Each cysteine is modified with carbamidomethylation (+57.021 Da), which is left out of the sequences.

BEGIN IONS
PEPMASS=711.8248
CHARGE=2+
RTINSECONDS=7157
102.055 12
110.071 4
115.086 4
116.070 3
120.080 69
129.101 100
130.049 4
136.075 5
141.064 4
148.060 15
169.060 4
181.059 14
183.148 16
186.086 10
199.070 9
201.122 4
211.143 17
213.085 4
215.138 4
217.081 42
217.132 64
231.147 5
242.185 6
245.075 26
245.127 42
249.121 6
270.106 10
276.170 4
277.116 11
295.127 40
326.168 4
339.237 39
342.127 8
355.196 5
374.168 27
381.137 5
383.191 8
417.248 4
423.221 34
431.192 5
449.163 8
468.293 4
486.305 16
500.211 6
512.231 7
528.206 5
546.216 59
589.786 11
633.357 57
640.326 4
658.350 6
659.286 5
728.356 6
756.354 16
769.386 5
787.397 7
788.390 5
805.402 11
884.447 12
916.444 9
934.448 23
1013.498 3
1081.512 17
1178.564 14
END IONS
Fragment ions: 102.055 -> imm. E, 120.080 -> imm. F, 130.049 -> y1-H2O+, 148.060 -> y1+, 217.081 -> a2+, 245.075 -> b2+, 270.106 -> int(GDP), 277.116 -> y2-H2O+, 295.127 -> y2+, 326.168 -> int(DPL), 339.237 -> int(PLK), 342.127 -> b3+, 374.168 -> int(EPF), 383.191 -> int(GDPL), 423.221 -> y3+, 431.192 -> int(PFEG), 449.163 -> int(FEGD), 486.305 -> int(PLKF), 546.216 -> int(PFEGD), 589.786 -> y10++, 633.357 -> y5+, 787.397 -> y7-H2O+, 805.402 -> y7+, 934.448 -> y8+, 1081.512 -> y9+, 1178.564 -> y10+
Top candidate: DEPFEGDPLKFE - 99%
Explained intensity: 57%
Cleavages seen: 8 of 11
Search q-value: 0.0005
Observed mass: 1421.635 Da
Specificity: one end was not made by the enzyme
Residues whose order the peaks leave open: D1-E2, G6-D7, P8-L9

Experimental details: The analysed material came from Bacillus subtilis subsp. subtilis str. 168. Recorded for this sample: strain: 168 trp+; material: cells (intracellular proteins); extract: Lys-C digest; method: Q Exactive, HCD. The fragmentation method was HCD.